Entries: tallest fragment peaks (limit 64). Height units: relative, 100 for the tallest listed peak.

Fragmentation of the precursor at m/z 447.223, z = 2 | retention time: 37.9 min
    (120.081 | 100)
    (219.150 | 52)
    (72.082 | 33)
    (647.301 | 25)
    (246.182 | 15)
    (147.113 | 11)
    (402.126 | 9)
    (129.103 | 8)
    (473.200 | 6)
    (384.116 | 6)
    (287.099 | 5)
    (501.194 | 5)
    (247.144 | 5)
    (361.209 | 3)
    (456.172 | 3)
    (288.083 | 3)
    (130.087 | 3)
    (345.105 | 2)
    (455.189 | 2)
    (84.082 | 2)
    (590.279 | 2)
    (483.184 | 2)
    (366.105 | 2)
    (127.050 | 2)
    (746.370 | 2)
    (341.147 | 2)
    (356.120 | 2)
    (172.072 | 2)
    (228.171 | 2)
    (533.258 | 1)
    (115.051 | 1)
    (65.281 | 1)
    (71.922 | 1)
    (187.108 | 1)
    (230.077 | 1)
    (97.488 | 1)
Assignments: y1 +K = 147.113, y2 +V = 246.182, y3 +D = 361.209, y5 +GD = 533.258, y6 +G = 590.279, y7 +G = 647.301, y8 +V = 746.370, b2 +FV = 247.144, y1-H2O = 129.103, y1-NH3 = 130.087, y2-H2O = 228.171, a2 = 219.150, internal-GG = 115.051, internal-GGG = 172.072, internal-GGD = 230.077, internal-GGGD = 287.099, internal-GDD = 288.083, internal-GGDD = 345.105, Imm-V = 72.082, Imm-K-NH3 = 84.082, Imm-F = 120.081
Peptide call: FVGGGDDVK
Assignment confidence: very strong, 99%
Theoretical neutral mass: 892.4290 Da | Backbone bonds with an ion: 7 of 8 | Residues whose order the peaks leave open: G5-D6

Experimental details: The proteins underwent trypsin digestion. Note that the data were acquired on Q Exactive with HCD fragmentation.